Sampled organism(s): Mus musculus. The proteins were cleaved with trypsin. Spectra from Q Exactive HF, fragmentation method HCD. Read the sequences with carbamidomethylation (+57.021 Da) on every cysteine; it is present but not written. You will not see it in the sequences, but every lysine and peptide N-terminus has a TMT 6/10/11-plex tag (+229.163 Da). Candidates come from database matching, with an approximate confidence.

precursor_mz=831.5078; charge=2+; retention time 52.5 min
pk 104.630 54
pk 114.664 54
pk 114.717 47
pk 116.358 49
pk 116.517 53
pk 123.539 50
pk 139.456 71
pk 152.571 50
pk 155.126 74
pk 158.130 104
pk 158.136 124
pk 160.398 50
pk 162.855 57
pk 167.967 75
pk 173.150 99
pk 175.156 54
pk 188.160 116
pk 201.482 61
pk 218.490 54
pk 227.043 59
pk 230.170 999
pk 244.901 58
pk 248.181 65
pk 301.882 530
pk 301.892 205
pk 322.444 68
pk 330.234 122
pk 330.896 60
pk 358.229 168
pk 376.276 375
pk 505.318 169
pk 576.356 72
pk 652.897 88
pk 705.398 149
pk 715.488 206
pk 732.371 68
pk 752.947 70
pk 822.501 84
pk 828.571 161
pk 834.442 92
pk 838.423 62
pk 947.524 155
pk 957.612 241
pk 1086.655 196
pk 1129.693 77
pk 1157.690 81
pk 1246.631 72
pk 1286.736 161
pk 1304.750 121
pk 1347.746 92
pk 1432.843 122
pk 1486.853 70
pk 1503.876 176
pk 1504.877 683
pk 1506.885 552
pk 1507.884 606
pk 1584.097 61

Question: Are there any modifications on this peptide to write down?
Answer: None to report.

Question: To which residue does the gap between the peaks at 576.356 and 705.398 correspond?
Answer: With a residue mass of 129.043, glutamate (E) matches the gap of 129.042.

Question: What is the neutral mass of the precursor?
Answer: 1661.001 Da [(m/z − 1.00728) × 2].

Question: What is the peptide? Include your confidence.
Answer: QKLEEAEK
ID confidence: almost certain, 99%

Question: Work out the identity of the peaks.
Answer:
intact tag: 230.170
a1: 330.234
b1: 358.229
y1: 376.276
y2: 505.318
y3: 576.356
y7²⁺: 652.897
y4: 705.398
b2: 715.488
precursor-H2O²⁺: 822.501
b3: 828.571
y5: 834.442
y6: 947.524
b4: 957.612
b5: 1086.655
a6: 1129.693
b6: 1157.690
b7: 1286.736

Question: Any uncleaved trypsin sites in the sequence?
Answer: 1 in total, after K2.

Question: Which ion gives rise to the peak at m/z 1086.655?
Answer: The signal at m/z 1086.655 corresponds to b5, namely the first 5 residues (QKLEE), charge 1+.

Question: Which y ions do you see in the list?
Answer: y1, y2, y3, y4, y5, y6 and y7.